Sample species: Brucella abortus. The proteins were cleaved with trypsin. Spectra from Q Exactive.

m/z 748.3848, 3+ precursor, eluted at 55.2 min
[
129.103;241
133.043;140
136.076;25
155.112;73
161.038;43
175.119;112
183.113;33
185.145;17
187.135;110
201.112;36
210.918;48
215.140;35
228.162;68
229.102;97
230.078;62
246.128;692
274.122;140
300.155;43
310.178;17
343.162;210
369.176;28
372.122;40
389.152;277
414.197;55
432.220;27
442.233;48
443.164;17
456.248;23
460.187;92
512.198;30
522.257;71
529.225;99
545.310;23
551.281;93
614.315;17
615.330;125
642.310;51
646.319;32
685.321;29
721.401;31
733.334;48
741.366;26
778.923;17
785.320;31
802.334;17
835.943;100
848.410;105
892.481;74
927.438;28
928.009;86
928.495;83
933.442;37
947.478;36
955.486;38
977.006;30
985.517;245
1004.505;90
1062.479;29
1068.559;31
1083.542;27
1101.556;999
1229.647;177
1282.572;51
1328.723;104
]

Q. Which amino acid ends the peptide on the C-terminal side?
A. That is arginine (R).

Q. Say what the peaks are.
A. y1+ = 175.12 | y5+ = 646.32 | y7+ = 848.41 | y8+ = 947.48 | y9+ = 1004.51 | y10+ = 1101.56 | y10++ = 551.28 | y11+ = 1229.65 | y11++ = 615.33 | y12+ = 1328.72 | y13++ = 721.40 | y14++ = 778.92 | y15++ = 835.94 | y16++ = 892.48 | y17++ = 928.01 | y18++ = 985.52 | b2+ = 274.12 | b3+ = 389.15 | b4+ = 460.19 | b7+ = 802.33 | y10-H2O+ = 1083.54 | y18-NH3++ = 977.01 | b7-NH3+ = 785.32 | a1+ = 133.04 | a2+ = 246.13 | ND internal = 230.08 | LDA internal = 300.16 | LND internal = 343.16 | DALN internal = 414.20 | NDIV internal = 442.23 | LNDI internal = 456.25

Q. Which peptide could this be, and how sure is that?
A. C[Carbamidomethyl]LDALNDIVKPGVTTNEIDR (very strong)

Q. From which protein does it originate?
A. Methionine aminopeptidase (map, Q57CL4), residues 39 to 58.